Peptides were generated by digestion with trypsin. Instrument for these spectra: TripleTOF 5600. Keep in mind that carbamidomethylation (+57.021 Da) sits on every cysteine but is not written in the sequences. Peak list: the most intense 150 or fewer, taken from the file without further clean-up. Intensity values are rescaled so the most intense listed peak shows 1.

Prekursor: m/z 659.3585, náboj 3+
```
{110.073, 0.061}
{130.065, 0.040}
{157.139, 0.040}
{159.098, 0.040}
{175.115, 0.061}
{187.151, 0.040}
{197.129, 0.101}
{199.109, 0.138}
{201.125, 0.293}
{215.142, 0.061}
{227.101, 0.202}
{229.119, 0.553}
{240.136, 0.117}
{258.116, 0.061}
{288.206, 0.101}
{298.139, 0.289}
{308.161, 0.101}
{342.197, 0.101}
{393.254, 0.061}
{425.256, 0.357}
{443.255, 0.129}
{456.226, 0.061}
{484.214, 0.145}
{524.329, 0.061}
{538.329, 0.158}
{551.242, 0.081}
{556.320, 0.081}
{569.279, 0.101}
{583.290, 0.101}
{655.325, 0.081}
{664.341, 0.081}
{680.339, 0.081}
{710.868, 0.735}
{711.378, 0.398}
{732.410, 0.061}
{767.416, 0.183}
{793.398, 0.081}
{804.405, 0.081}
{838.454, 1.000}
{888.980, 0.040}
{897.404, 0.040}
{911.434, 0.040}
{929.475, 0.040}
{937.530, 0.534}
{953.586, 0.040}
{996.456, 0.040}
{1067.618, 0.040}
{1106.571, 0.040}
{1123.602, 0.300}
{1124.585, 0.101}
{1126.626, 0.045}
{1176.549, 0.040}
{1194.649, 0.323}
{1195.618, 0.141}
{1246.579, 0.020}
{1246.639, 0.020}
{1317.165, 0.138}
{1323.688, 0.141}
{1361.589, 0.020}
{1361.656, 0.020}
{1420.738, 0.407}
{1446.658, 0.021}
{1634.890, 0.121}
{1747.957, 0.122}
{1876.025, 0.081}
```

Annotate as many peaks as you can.
288.206 y2 +LR, 425.256 y3 +H, 524.329 y4 +V, 838.454 y7 +GQE, 937.530 y8 +V, 1123.602 y9 +W, 1194.649 y10 +A, 1420.738 y12 +PE, 710.868 y12++, 767.416 y13++ +I, 1634.890 y14 +T, 1747.957 y15 +L, 229.119 b2 +VE, 342.197 b3 +L, 443.255 b4 +T, 1195.618 b11, 1323.688 b12 +Q, 1106.571 y9-NH3, 538.329 b5-H2O, 201.125 a2, 197.129 int. LT-H2O, 199.109 int. PE-CO, 215.142 int. LT, 227.101 int. PE, 298.139 int. PEA, 583.290 int. PEAWV, 110.073 Imm-H

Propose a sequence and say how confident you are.
VELTIPEAWVGQEVHLR
Match confidence: 0.99
Next best: none found